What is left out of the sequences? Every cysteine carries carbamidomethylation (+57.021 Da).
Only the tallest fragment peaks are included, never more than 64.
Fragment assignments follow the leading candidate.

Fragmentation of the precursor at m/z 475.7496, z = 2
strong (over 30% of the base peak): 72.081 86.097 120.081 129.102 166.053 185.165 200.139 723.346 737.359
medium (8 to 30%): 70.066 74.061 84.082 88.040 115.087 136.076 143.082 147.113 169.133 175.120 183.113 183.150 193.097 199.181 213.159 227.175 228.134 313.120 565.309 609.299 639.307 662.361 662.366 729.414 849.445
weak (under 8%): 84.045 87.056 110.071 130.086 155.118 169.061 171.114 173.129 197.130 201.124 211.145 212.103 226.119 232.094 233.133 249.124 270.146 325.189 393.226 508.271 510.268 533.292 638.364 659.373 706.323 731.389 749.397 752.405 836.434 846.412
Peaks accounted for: 175.120 = y1 +R | 510.268 = y4 +TFS | 639.307 = y5 +E | 752.405 = y6 +I | 849.445 = y7 +P | 74.061 = a1 | 171.114 = a2 | 70.066 = imm. P | 84.045 = imm. E-H2O | 86.097 = imm. L/I | 120.081 = imm. F
Rank 1: TPIETFSR (firm, 98%)
Monoisotopic mass: 949.4869 Da | Mass error: -2.4 ppm | Matched intensity: 24% | Bonds covered: 5 of 7 | Measured neutral mass: 949.485 Da | Stretches of unproven order: T5-S7

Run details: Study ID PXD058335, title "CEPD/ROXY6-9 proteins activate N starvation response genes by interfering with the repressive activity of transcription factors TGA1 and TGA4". The biological material was derived from Arabidopsis thaliana. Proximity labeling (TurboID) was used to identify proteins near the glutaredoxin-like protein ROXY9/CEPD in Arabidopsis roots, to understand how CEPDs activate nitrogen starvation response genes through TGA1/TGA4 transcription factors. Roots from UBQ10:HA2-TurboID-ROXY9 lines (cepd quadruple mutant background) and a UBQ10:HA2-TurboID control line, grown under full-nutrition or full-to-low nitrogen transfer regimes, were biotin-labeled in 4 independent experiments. Experimental condition: strain: Col-0; material: root; treatment: biotin 150 µM, 1 h; extract: streptavidin pull-down of biotinylated proteins. Proteins were cut into peptides with trypsin. The instrument used was Q Exactive HF. Fragment peaks have been charge-reduced to 1+ wherever their charge could be determined.